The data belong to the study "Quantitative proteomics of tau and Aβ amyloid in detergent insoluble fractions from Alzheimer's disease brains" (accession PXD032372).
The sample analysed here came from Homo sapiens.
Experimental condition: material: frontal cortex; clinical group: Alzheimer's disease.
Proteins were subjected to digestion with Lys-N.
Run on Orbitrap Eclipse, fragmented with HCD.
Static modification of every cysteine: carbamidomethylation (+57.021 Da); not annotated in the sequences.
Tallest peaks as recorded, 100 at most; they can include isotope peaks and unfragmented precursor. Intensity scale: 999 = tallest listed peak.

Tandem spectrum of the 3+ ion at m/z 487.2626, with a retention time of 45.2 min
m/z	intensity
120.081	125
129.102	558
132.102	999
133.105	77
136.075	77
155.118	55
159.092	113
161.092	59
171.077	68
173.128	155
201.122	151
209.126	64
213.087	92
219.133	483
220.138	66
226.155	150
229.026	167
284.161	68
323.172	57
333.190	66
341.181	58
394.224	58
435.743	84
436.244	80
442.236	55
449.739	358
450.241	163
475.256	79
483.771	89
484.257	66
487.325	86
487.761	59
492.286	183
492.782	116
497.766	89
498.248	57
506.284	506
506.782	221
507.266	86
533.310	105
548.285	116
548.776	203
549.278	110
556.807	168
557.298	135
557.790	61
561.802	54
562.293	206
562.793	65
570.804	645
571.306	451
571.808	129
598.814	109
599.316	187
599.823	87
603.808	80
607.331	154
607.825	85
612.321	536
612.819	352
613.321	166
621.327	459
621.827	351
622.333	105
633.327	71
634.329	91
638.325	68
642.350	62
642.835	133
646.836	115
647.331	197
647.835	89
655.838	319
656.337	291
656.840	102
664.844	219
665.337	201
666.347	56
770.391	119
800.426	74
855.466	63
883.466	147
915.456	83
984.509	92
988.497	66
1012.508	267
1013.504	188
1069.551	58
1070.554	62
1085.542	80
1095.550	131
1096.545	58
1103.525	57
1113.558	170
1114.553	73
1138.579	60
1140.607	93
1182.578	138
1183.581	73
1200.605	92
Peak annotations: y1 at 132.102, y2 at 219.133, b2 at 226.155, b3 at 341.181, b8^2 at 449.739, b9^2 at 506.284, b10 at 1140.607, b10^2 at 570.804, b11^2 at 621.327, b12^2 at 664.844, y2-H2O at 201.122, b2-NH3 at 209.126, b3-H2O at 323.172, b6-H2O^2 at 333.190, b9-NH3^2 at 497.766, b10-H2O^2 at 561.802, b10-NH3^2 at 562.293, b11-H2O^2 at 612.321, b12-H2O^2 at 655.838, int(PD) at 213.087, y1+i at 133.105, y2+i at 220.138, b8^2+i at 450.241, b9^2+i at 506.782, b10-NH3^2+i at 562.793, b10^2+i at 571.306, b10^2+2i at 571.808, b11-H2O^2+i at 612.819, b11-H2O^2+2i at 613.321, b11^2+i at 621.827, b11^2+2i at 622.333, b12-H2O^2+i at 656.337, b12-H2O^2+2i at 656.840
Leading candidate: KPDSVRSQLETSL
Est. probability: 0.99
Modifications: none
Elemental formula: C61H106N18O23
Monoisotopic mass: 1458.7678 Da
Share of listed intensity explained: 52%
Backbone bonds with an ion: 7 of 12
Residues the ladder does not order: K1-P2, S4-Q8